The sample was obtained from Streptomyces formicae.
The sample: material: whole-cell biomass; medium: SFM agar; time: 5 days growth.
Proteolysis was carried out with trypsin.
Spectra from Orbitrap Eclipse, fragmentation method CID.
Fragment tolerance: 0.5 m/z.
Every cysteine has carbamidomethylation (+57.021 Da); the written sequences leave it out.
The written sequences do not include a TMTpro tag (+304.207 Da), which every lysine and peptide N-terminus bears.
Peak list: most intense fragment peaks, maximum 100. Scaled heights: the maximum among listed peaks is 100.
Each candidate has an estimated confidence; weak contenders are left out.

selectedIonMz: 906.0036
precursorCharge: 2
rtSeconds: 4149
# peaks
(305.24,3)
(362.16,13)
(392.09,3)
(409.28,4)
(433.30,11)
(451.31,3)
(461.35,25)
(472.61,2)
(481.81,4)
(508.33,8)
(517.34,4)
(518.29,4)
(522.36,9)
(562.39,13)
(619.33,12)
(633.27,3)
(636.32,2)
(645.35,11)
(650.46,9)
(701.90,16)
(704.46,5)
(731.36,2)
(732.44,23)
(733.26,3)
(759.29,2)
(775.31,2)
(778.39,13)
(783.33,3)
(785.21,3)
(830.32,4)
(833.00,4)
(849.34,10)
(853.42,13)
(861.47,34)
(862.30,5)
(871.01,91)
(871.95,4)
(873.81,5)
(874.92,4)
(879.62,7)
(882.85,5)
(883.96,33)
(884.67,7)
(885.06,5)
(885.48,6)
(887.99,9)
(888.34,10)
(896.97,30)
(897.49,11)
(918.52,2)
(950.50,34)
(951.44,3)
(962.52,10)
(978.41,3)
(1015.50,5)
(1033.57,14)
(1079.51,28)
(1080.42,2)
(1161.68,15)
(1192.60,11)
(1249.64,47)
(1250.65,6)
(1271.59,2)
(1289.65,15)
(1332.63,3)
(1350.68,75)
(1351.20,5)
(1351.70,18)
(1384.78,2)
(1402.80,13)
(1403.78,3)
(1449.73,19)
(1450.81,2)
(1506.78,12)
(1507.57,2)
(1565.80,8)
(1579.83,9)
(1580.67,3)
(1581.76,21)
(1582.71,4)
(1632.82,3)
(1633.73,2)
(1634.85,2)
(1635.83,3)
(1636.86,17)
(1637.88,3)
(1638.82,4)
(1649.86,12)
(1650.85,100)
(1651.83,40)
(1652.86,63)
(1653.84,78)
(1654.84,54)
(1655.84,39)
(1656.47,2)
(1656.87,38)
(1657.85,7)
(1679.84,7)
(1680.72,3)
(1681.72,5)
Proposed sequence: GVTGLETAQQLYAR
Confidence in the match: almost certain
Lower-ranked matches: none found
PTMs: only the fixed ones | Calculated monoisotopic mass: 1809.9910 Da | Mass error: +0.9 ppm | Explained intensity: 40% | Backbone bonds with an ion: 13 of 13 | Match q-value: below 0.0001 | Stretches of unproven order: none
Interpreted peaks:
b1: 362.16
y3-17: 392.09
y3: 409.28
a2: 433.30
b2: 461.35
y4: 522.36
b3: 562.39
b4: 619.33
y5-17: 633.27
y5: 650.46
a5: 704.46
b5: 732.44
b5+i: 733.26
y6: 778.39
y7: 849.34
b6: 861.47
b6+i: 862.30
precursor-18(2+): 896.97
y8: 950.50
y8+i: 951.44
b7: 962.52
b8-18: 1015.50
b8: 1033.57
y9: 1079.51
y9+i: 1080.42
b9: 1161.68
y10: 1192.60
y11: 1249.64
y11+i: 1250.65
b10-18: 1271.59
b10: 1289.65
y12-18: 1332.63
y12: 1350.68
b11-18: 1384.78
b11: 1402.80
b11+i: 1403.78
y13: 1449.73
y13+i: 1450.81
b12: 1565.80
b13: 1636.86
b13+i: 1637.88